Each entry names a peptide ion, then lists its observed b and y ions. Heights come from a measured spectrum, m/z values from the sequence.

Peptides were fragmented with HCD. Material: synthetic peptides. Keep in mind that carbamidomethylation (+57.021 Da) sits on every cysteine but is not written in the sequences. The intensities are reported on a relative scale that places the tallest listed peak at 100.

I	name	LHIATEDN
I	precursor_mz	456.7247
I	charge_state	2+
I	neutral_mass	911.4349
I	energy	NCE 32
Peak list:
133.061	68 <y1>
248.088	15 <y2>
251.150	100 <b2>
364.234	58 <b3>
435.271	20 <b4>
536.319	11 <b5>
665.362	11 <b6>
780.389	12 <b7>

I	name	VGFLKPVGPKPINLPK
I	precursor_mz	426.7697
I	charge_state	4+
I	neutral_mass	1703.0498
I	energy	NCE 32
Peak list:
147.113	12 <y1>
157.097	13 <b2>
244.166	87 <y2>
304.166	7 <b3>
341.218	15 <y6(2+)>
357.250	8 <y3>
387.245	4 <y11(3+)>
417.250	2 <b4>
429.943	2 <y12(3+)>
453.792	3 <y8(2+)>
467.638	6 <y13(3+)>
471.293	9 <y4>
482.303	19 <y9(2+)>
516.661	17 <y14(3+)>
531.837	10 <y10(2+)>
535.668	63 <y15(3+)>
580.364	100 <y11(2+)>
584.377	6 <y5>
642.397	8 <b6>
644.411	44 <y12(2+)>
674.411	2 <b13(2+)>
681.429	58 <y6>
700.953	21 <y13(2+)>
809.524	3 <y7>
906.577	4 <y8>
963.599	7 <y9>
1062.667	3 <y10>
1159.720	6 <y11>

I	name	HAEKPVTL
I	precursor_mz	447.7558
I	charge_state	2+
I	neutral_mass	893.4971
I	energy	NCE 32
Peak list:
132.102	26 <y1>
209.103	91 <b2>
233.150	100 <y2>
282.150	33 <b5(2+)>
331.685	43 <b6(2+)>
338.146	33 <b3>
382.208	18 <b7(2+)>
429.271	47 <y4>
466.241	52 <b4>
557.366	9 <y5>
563.294	8 <b5>
662.362	43 <b6>
686.408	9 <y6>
757.445	23 <y7>
763.410	6 <b7>

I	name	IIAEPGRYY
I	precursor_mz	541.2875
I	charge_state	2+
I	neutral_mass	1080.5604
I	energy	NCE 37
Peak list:
182.081	3 <y1>
227.175	27 <b2>
298.213	6 <b3>
328.164	8 <y5(2+)>
345.145	2 <y2>
501.246	2 <y3>
558.267	5 <y4>
655.320	100 <y5>
784.362	11 <y6>
855.400	82 <y7>
968.484	11 <y8>

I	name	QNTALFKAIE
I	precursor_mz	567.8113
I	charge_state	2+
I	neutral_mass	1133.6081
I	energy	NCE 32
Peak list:
148.060	75 <y1>
243.109	35 <b2>
261.145	41 <y2>
344.156	14 <b3>
415.194	10 <b4>
460.277	100 <y4>
528.278	14 <b5>
607.345	65 <y5>
720.429	37 <y6>
791.466	25 <y7>
874.478	17 <b8>
892.514	26 <y8>

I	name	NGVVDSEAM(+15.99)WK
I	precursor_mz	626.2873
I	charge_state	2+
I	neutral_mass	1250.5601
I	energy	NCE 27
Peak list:
147.113	8 <y1>
172.072	31 <b2>
271.140	85 <b3>
333.192	4 <y2>
370.208	7 <b4>
480.228	5 <y3>
491.221	3 <y8(2+)>
551.265	6 <y4>
680.307	5 <y5>
767.339	18 <y6>
882.366	52 <y7>
981.435	100 <y8>
1080.503	6 <y9>